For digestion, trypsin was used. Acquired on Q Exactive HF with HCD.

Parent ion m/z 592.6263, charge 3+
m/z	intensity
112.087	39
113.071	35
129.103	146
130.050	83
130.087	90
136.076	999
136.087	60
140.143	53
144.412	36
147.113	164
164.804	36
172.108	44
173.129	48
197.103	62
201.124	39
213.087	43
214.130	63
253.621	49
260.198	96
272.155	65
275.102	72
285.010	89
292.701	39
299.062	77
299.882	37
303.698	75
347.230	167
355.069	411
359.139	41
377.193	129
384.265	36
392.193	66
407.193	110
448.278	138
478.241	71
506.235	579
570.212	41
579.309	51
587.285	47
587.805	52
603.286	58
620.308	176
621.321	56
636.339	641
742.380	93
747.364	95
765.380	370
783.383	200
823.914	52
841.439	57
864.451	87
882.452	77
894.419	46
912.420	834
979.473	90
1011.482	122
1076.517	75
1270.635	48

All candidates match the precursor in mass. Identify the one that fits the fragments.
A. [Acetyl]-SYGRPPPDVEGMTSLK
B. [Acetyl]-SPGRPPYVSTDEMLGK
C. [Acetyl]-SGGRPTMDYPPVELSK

Candidate A, [Acetyl]-SYGRPPPDVEGMTSLK. b and y ions matched: 20 for A, 5 for B and 4 for C.

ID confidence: very strong
Interpreted peaks: y1 147.113; y2 260.198; y3 347.230; y4 448.278; y5 579.309; y6 636.339; y7 765.380; y8 864.451; y9 979.473; y10 1076.517; y11²⁺ 587.285; y12 1270.635; y14²⁺ 742.380; y15²⁺ 823.914; b1 130.050; b4 506.235; b4²⁺ 253.621; b5 603.286; b8 912.420; b9 1011.482; y1-H2O 129.103; y1-NH3 130.087; y7-H2O 747.364; b2-H2O 275.102; b8-H2O 894.419; a4 478.241; int(SL-CO) 173.129; int(SL) 201.124; int(PD) 213.087; int(GR) 214.130; int(YGR) 377.193; int(PPPD) 407.193; imm(R-NH3) 112.087; imm(Y) 136.076